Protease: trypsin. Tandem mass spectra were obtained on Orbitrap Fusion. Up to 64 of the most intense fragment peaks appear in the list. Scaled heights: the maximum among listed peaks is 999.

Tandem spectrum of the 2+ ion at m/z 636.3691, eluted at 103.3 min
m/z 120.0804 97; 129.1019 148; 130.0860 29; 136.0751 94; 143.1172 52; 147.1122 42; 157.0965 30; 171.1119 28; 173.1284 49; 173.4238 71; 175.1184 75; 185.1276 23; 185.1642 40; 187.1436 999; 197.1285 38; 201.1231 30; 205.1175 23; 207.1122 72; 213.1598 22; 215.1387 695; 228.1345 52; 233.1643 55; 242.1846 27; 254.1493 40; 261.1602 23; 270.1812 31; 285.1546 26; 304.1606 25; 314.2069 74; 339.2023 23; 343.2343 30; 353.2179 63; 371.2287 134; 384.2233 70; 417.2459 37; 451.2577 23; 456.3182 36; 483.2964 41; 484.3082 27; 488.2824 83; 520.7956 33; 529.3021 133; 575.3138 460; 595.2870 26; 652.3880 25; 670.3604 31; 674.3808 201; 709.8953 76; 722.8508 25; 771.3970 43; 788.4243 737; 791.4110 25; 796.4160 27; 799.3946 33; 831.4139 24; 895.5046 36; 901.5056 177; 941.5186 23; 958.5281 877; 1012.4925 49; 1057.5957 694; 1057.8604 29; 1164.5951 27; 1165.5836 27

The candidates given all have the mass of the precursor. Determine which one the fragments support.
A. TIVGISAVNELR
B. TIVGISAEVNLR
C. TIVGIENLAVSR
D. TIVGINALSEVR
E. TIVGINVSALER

Answer: E

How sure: firm
Annotated peaks: int(VG-CO) 129.10 | int(GI-CO) 143.12 | int(VG) 157.10 | int(GI) 171.11 | y(1)+ 175.12 | int(AL) 185.13 | int(IV-CO) 185.16 | a(2)+ 187.14 | b(2)-H2O+ 197.13 | int(IV) 213.16 | b(2)+ 215.14 | int(IN) 228.13 | int(IVG) 270.18 | int(GIN) 285.15 | y(2)+ 304.16 | b(3)+ 314.21 | a(4)+ 343.23 | b(4)-H2O+ 353.22 | b(4)+ 371.23 | int(VGIN) 384.22 | y(3)+ 417.25 | y(8)++ 451.26 | a(5)+ 456.32 | b(5)+ 484.31 | y(4)+ 488.28 | y(10)++ 529.30 | y(5)+ 575.31 | y(6)+ 674.38 | y(7)-NH3+ 771.40 | y(7)+ 788.42 | y(8)+ 901.51 | y(9)+ 958.53 | y(10)+ 1057.60